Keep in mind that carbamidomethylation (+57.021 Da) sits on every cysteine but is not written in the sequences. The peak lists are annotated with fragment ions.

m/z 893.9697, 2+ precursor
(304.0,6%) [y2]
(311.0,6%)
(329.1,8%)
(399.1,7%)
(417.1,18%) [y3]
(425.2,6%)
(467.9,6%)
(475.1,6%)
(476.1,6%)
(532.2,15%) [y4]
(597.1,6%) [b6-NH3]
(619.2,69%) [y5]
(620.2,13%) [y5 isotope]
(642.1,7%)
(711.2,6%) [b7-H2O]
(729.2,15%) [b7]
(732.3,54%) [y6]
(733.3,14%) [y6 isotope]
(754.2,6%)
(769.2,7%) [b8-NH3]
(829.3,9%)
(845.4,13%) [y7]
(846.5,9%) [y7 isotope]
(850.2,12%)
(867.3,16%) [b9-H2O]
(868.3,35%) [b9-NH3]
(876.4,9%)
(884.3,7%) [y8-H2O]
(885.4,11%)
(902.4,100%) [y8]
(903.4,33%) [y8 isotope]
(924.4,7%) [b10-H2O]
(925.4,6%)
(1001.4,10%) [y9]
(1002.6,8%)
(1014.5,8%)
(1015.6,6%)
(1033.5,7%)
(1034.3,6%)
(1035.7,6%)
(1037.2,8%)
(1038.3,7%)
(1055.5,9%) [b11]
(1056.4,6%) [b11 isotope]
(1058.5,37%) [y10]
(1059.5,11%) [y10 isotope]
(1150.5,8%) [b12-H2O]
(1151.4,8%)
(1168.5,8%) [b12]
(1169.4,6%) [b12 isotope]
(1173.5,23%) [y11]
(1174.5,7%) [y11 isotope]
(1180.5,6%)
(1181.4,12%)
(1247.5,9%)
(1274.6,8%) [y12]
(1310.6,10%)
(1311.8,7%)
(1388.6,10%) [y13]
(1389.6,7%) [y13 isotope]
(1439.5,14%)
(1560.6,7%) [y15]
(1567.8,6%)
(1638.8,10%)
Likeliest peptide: LLGDNTDGVGLLSDLER (firm, 99%)
Modifications: none; Formula: C75H127N21O29; Calculated mass: 1785.9109 Da; Mass error: +7.8 ppm; Matched intensity: 71%; Bond coverage: 13 of 16; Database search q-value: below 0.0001; Source protein: Shikimate dehydrogenase (NADP(+)) (aroE, Q8X8F9); Position in protein: 96-112; Neutral mass: 1785.925 Da; Stretches of unproven order: G3-D4, E16-R17

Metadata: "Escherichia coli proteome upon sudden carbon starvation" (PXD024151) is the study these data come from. Sample from Escherichia coli. Experimental condition: material: cells. Proteolytic enzyme: trypsin. Mass spectrometer: LTQ Orbitrap Elite. Fragmentation method: CID. Low-resolution MS/MS; allow 0.5 m/z on fragment masses.